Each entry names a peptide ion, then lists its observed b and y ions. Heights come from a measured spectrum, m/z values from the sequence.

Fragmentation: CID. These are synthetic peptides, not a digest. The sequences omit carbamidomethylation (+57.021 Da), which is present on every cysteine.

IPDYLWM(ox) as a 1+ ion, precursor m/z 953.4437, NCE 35
326.171 (4) (b_3);
352.133 (13) (y_2);
465.217 (6) (y_3);
489.234 (54) (b_4);
602.318 (50) (b_5);
628.280 (9) (y_4);
743.307 (8) (y_5);
788.398 (100) (b_6);
840.360 (21) (y_6)

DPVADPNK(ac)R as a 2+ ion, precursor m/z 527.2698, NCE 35
175.119 (2) (y_1);
213.087 (9) (b_2);
278.664 (2) (y_4++);
312.155 (55) (b_3);
336.177 (2) (y_5++);
371.696 (1) (y_6++);
383.193 (59) (b_4);
421.230 (16) (y_7++);
459.267 (2) (y_3);
469.756 (17) (y_8++);
498.219 (62) (b_5);
556.320 (96) (y_4);
595.272 (1) (b_6);
671.347 (100) (y_5);
742.384 (100) (y_6);
841.453 (11) (y_7);
879.421 (4) (b_8)

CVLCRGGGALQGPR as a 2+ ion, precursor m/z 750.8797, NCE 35
260.106 (19) (b_2);
272.172 (9) (y_2);
329.193 (17) (y_3);
349.701 (6) (y_7++);
373.190 (13) (b_3);
378.212 (2) (y_8++);
402.186 (2) (b_7++);
430.697 (11) (b_8++);
457.252 (22) (y_4);
466.215 (4) (b_9++);
484.773 (7) (y_10++);
522.758 (7) (b_10++);
533.221 (28) (b_4);
564.788 (13) (y_11++);
570.336 (13) (y_5);
615.298 (7) (b_12++);
621.330 (31) (y_12++);
641.373 (15) (y_6);
663.824 (9) (b_13++);
670.864 (11) (y_13++);
689.322 (35) (b_5);
698.394 (17) (y_7);
755.416 (11) (y_8);
803.365 (9) (b_7);
812.437 (100) (y_9);
860.387 (6) (b_8);
931.424 (17) (b_9);
968.538 (24) (y_10);
1044.508 (52) (b_10);
1128.569 (4) (y_11);
1172.566 (57) (b_11);
1229.588 (20) (b_12);
1241.653 (6) (y_12);
1326.641 (9) (b_13)